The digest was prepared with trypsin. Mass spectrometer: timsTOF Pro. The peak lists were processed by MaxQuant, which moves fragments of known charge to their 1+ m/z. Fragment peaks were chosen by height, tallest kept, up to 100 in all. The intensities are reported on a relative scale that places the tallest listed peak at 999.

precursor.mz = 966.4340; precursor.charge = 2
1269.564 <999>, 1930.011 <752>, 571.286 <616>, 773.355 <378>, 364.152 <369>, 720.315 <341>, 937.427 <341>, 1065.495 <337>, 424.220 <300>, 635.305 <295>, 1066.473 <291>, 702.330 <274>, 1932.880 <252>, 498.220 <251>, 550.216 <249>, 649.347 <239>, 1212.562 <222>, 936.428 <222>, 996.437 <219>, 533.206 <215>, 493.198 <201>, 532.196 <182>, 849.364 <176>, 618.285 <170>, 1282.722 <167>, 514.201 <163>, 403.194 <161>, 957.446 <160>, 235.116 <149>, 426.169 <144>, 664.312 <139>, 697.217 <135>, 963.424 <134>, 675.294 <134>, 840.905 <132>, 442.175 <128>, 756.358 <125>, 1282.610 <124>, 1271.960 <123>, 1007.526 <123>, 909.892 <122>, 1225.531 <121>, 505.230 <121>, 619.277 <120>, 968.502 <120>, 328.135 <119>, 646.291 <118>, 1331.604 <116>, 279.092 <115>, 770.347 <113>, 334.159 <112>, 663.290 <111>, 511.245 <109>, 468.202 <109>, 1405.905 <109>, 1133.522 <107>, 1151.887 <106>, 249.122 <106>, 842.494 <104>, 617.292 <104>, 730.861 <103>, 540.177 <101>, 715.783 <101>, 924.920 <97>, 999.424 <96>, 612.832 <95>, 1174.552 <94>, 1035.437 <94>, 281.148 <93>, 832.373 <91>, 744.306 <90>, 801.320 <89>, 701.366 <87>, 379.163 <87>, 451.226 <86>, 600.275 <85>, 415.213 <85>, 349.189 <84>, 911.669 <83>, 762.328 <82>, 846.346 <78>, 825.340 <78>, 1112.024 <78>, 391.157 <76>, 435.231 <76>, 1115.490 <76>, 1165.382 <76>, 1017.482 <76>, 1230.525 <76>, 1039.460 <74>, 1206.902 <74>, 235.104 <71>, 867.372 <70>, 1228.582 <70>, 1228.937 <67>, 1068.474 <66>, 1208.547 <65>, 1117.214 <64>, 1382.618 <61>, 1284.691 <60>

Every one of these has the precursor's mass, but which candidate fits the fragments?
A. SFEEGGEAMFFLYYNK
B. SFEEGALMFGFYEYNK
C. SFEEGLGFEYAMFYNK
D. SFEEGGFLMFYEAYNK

Choice C, SFEEGLGFEYAMFYNK. b and y ions matched: 7 for A, 7 for B, 18 for C and 8 for D.

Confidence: 99%
Marked peaks: 235.104 (b2+) | 364.152 (b3+) | 424.220 (y3+) | 442.175 (int. MFY) | 493.198 (b4+) | 532.196 (b5-H2O+) | 550.216 (b5+) | 571.286 (y4+) | 635.305 (a6+) | 663.290 (b6+) | 702.330 (y5+) | 720.315 (b7+) | 773.355 (y6+) | 849.364 (y14++) | 867.372 (b8+) | 936.428 (y7+) | 996.437 (b9+) | 1212.562 (y9+) | 1230.525 (b11+) | 1269.564 (y10+) | 1382.618 (y11+)